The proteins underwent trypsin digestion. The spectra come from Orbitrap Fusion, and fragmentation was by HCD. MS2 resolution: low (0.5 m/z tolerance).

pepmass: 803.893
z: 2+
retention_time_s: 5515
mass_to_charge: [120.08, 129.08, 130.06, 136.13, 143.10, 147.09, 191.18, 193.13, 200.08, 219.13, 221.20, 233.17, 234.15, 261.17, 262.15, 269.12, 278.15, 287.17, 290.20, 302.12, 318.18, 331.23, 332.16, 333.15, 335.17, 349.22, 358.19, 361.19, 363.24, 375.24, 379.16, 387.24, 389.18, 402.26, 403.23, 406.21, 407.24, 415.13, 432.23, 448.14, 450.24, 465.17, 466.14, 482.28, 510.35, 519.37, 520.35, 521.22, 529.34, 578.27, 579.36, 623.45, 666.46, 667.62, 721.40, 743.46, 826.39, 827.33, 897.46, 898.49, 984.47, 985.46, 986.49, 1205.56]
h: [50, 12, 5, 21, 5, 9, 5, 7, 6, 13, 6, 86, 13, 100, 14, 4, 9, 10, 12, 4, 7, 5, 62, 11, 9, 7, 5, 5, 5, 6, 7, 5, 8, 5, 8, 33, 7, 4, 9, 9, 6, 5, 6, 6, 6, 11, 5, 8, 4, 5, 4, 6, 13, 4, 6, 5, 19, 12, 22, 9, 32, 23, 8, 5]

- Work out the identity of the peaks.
  imm. F at 120.08 | y1-H2O+ at 129.08 | imm. Y at 136.13 | y1+ at 147.09 | a2+ at 233.17 | b2+ at 261.17 | y2+ at 278.15 | y3-H2O+ at 331.23 | b3+ at 332.16 | y3+ at 349.22 | a4+ at 375.24 | y4-NH3+ at 389.18 | b4+ at 403.23 | y4+ at 406.21 | y4+ M+1 at 407.24 | a5+ at 432.23 | y5+ at 519.37 | y5+ M+1 at 520.35 | b6+ at 623.45 | y6+ at 666.46 | y6+ M+1 at 667.62 | y7+ at 826.39 | y7+ M+1 at 827.33 | y8+ at 897.46 | y8+ M+1 at 898.49 | y9+ at 984.47 | y9+ M+1 at 985.46

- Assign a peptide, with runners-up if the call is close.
  LFAAGYSAC[+57.0215]FLGAMK
Confidence: firm, 99%
Lower-ranked matches: none

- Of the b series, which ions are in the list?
  b2, b3, b4 and b6.

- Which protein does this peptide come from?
  Organic hydroperoxide resistance protein (HKX05_00075, A0A147HX37, Sphingomonas sanguinis), residues 51 to 65 (not unique: other genes encoding it, 2).

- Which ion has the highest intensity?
  Identity of m/z 261.17: b2+ - the first 2 residues (LF), charge 1+.

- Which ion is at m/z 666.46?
  The peak at m/z 666.46 is assigned to y6+, which represents the last 6 residues (FLGAMK), charge 1+.